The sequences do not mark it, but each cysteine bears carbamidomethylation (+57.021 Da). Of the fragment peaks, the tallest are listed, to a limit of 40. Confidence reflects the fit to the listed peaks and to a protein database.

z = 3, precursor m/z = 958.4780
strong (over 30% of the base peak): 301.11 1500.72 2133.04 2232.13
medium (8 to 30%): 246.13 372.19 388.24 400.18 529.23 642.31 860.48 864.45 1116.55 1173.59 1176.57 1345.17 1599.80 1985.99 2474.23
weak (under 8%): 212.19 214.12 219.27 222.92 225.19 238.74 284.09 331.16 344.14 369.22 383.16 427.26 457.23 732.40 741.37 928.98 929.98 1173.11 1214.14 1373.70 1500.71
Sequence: GQDVEIVFEEKVPPAMEDLMIDRGR
Assignment confidence: 99%
Mods: none; Formula: C124H201N33O41S2; Monoisotopic mass: 2872.4099 Da; Taxon: Nitrososphaera viennensis; Precursor neutral mass: 2872.412 Da; Order not fixed by the main ion series: G1-D3, P13-D18, L19-D22, R23-R25
Fragment matches: y(3) = 388.24; y(7) = 860.48; y(13) = 1500.72; y(14) = 1599.80; y(15)++ = 864.45; y(16)++ = 928.98; y(17) = 1985.99; y(18) = 2133.04; y(19) = 2232.13; y(19)++ = 1116.55; y(20)++ = 1173.11; y(21) = 2474.23; b(3) = 301.11; b(4) = 400.18; b(5) = 529.23; b(6) = 642.31; b(7) = 741.37; b(12) = 1373.70; b(3)-NH3 = 284.09; b(4)-NH3 = 383.16; a(4) = 372.19; internal-DVE = 344.14; internal-DVEI = 457.23

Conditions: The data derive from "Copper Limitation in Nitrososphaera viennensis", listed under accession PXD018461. The sample was prepared from Nitrososphaera viennensis EN76. Conditions of this sample: strain: EN76; material: cells; treatment: copper limitation (TETA chelator); time: 13 days; extract: TRIzol protein extract. Proteins were subjected to digestion with trypsin. Instrument = Q Exactive Plus. The peak lists were processed by MaxQuant, which moves fragments of known charge to their 1+ m/z.